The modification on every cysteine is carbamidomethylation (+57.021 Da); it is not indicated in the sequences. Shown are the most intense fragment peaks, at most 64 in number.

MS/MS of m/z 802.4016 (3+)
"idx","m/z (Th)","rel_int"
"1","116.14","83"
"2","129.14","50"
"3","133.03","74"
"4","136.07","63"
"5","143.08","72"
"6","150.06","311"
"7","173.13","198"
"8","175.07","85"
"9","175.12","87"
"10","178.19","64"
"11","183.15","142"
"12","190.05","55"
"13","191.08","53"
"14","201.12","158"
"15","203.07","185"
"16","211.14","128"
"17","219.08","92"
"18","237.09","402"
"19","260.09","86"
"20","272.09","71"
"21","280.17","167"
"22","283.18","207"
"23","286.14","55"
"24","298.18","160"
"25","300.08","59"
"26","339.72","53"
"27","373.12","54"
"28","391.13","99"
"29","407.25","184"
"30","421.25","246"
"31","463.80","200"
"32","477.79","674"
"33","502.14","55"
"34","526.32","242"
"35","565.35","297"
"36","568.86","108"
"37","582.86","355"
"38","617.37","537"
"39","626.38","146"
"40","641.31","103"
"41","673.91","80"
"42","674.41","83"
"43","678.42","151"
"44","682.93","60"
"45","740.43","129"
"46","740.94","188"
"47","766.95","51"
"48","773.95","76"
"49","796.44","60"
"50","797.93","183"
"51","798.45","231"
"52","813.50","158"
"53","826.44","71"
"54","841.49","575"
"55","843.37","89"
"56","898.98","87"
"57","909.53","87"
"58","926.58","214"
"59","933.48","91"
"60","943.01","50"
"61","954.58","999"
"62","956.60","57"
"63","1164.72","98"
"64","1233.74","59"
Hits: {"[Dimethyl]-KHK[Dimethyl]DLYLPLSLDDSDSLGDSM": "90%"}
Mods: dimethylation on the N-terminus and dimethylation on K3; Mass error: -0.1 ppm; Share of listed intensity explained: 81%; Backbone bonds with an ion: 13 of 20; Source protein: Doublecortin long transcript variant (DCX, A0A8K1Z7Y0); Residues: 421-441
Fragment matches:
mz,ion
129.14,a1
136.07,Y immonium
150.06,y1
173.13,int. LS-CO
175.07,int. DS-CO
183.15,int. LP-CO
201.12,int. LS
203.07,int. DS
211.14,int. LP
219.08,y2-H2O
237.09,y2
260.09,int. GDS
280.17,int. PLS-H2O
283.18,b4++
286.14,int. LGD
298.18,int. PLS
339.72,b5++
391.13,y4-H2O
421.25,b6++
477.79,b7++
526.32,b8++
565.35,b4
582.86,b9++
617.37,b10-H2O++
626.38,b10++
641.31,int. PLSLDD
673.91,b11-H2O++
674.41,b11-NH3++
678.42,b5
682.93,b11++
740.43,b12++
740.94,b12++ isotope
797.93,b13++
813.50,a6
841.49,b6
898.98,b15++
926.58,a7
933.48,b16-H2O++
954.58,b7
1164.72,b9
1233.74,b10-H2O

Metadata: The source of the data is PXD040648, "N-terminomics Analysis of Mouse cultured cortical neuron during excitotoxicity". The sample was prepared from Mus musculus. RIPA lysates, acetone precipitation, reduction/alkylation, light/heavy formaldehyde dimethylation, 1:1 mixing, trypsin digestion, polyglycerol-aldehyde negative selection of N-terminal peptides (TAILS), SDB-RPS desalting, fractionation, LC-MS/MS on LTQ-Orbitrap. Cleavage enzyme: trypsin. MS2 spectra: HCD, acquired on LTQ Orbitrap.